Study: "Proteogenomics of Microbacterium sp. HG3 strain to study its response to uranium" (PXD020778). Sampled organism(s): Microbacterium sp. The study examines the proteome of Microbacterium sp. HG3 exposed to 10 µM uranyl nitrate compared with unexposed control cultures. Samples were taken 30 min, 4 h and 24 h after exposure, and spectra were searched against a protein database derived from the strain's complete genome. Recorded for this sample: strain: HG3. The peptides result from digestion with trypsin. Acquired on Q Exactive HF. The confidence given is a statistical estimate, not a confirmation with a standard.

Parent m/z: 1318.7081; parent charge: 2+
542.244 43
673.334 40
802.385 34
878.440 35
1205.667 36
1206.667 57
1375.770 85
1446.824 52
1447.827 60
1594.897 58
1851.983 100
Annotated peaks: {"y(10)": 1205.667, "y(12)": 1375.770, "y(13)": 1446.824, "b(6)": 673.334, "b(5)-H2O": 542.244, "y(13) M+1": 1447.827}
Possible sequences:
1) LSTEELLEQFAGLTLIELNEFVK	60%
Observed mass: 2635.402 Da